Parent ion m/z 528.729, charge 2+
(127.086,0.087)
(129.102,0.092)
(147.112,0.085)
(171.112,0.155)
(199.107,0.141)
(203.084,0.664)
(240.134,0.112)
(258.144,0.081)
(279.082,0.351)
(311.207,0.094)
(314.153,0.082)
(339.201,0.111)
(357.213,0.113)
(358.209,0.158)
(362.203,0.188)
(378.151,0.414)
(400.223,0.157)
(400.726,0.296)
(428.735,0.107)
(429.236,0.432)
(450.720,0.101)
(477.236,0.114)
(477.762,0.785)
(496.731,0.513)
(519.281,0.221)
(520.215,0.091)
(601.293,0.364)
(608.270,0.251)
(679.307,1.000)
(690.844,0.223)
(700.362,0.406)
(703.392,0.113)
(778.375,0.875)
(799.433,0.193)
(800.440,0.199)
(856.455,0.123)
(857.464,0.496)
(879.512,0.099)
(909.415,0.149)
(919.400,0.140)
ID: M[Oxidation]MVAMDSGAK (high)
Mods: oxidation on M1
Formula: C41H73N11O15S3
Theoretical neutral mass: 1055.4450 Da
Backbone bonds with an ion: 6 of 9
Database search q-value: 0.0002
Order not shown by the fragments: M5-D6, S7-A9
Annotation: 129.102 = y1-18; 147.112 = y1; 258.144 = y3-17; 279.082 = b2; 314.153 = b3-64; 362.203 = y4; 378.151 = b3; 496.731 = precursor-64^2; 520.215 = precursor-17^2; 608.270 = y6; 679.307 = y7; 778.375 = y8; 909.415 = y9

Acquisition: The study covers Yarrowia lipolytica and Rhodotorula toruloides. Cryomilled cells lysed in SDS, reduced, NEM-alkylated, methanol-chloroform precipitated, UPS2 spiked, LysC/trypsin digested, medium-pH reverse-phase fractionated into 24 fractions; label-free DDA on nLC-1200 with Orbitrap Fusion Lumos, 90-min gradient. The sample: strain: IFO0880; material: cells; method: label-free data-dependent acquisition, Orbitrap Fusion Lumos. The protease here was trypsin. The peptide ions were fragmented by HCD.